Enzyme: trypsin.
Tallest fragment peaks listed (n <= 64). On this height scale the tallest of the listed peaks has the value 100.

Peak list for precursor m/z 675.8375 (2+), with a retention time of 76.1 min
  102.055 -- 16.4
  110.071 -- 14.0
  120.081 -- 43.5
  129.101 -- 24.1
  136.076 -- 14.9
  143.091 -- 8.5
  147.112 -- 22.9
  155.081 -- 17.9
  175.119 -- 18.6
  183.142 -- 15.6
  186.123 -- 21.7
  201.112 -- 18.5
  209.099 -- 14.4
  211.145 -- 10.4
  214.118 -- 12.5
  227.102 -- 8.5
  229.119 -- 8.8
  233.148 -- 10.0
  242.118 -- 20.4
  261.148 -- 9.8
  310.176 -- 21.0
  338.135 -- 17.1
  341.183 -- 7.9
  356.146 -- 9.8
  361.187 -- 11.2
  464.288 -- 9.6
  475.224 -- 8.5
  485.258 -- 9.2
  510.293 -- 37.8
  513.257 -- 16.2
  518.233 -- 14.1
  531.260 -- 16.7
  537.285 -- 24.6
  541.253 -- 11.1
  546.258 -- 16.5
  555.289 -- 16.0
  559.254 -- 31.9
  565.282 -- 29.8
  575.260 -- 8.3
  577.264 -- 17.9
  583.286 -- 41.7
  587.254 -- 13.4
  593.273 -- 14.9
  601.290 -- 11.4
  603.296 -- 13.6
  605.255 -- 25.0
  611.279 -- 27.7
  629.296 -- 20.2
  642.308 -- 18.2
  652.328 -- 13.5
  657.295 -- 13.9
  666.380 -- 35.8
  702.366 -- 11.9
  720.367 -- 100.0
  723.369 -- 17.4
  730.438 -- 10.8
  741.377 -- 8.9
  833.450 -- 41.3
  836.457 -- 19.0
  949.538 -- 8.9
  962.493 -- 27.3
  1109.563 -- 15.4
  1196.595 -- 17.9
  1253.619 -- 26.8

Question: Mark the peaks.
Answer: 102.06 -> imm E, 120.08 -> imm F, 136.08 -> imm Y, 155.08 -> b2, 175.12 -> y1, 214.12 -> a3, 242.12 -> b3, 518.23 -> b5, 546.26 -> internal PYGVE, 555.29 -> y9²⁺, 702.37 -> y6-H2O, 720.37 -> y6, 833.45 -> y7, 962.49 -> y8, 1109.56 -> y9, 1196.60 -> y10, 1253.62 -> y11

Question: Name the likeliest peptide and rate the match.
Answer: PGSFELPYGVER, probability 99%

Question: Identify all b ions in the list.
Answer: b2, b3 and b5.

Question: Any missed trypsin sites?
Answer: None present.

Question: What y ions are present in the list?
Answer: y1, y6, y7, y8, y9, y10 and y11.